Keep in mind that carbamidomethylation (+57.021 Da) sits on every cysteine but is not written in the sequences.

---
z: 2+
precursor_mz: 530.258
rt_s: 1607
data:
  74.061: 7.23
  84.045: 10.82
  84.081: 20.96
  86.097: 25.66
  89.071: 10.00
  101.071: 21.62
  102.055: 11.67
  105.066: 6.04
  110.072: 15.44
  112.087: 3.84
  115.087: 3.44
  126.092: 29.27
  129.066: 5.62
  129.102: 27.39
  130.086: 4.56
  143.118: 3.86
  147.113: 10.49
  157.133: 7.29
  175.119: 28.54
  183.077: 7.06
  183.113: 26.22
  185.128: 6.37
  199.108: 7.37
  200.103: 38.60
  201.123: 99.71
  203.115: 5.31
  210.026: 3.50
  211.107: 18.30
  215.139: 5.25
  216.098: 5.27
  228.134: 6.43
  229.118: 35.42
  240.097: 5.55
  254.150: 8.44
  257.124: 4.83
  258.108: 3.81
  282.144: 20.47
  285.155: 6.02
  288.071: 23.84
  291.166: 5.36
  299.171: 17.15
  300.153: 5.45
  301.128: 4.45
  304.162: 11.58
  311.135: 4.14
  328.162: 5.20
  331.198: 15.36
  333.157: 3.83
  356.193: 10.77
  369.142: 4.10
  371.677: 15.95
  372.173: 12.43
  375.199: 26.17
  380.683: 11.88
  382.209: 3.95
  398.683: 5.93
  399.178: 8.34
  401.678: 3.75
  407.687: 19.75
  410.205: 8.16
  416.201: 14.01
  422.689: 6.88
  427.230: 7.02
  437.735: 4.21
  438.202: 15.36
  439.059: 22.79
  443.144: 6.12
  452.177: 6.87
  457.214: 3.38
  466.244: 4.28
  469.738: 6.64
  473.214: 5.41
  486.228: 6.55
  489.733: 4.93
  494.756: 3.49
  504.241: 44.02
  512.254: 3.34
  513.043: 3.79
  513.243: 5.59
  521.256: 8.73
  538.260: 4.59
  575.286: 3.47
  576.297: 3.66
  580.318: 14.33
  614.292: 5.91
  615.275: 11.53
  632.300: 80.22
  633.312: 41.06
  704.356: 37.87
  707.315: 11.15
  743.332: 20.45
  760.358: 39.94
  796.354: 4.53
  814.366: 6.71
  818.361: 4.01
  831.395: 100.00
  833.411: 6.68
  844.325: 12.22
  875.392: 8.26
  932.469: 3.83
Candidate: Q[+0.9840]VAQQEAER
Chance of being right: 0.98
Alternative assignments: none
PTMs: deamidation on Q1 | Formula: C42H70N14O18 | Theoretical neutral mass: 1058.4993 Da | Intensity explained: 56% | Protein: Prohibitin 1 (PHB1, P35232) | Position in protein: 187-195 | Protein's organism: Homo sapiens
Ion assignments: {"831.395": "y7", "201.123": "a2", "632.300": "y5", "504.241": "y4", "760.358": "y6", "200.103": "int. AQ", "229.118": "b2", "175.119": "y1", "375.199": "y3", "101.071": "imm Q", "282.144": "b3-H2O", "743.332": "y6-NH3", "407.687": "y7-NH3²⁺", "211.107": "b2-H2O", "299.171": "int. VAQ", "371.677": "y6-H2O²⁺", "416.201": "y7²⁺", "372.173": "y6-NH3²⁺", "380.683": "y6²⁺", "102.055": "a1", "304.162": "y2", "615.275": "y5-NH3", "84.045": "imm E-H2O", "521.256": "precursor-H2O²⁺", "410.205": "b4-H2O", "427.230": "int. VAQQ", "814.366": "y7-NH3", "486.228": "y4-H2O", "614.292": "y5-H2O", "240.097": "int. QE-H2O", "300.153": "b3", "328.162": "int. AQQ", "257.124": "int. QQ", "538.260": "b5-H2O", "112.087": "imm R-NH3", "258.108": "int. QE"}

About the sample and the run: The origin of the sample is Homo sapiens. The sample: material: glioblastoma cell line cells. Ions fragmented via HCD.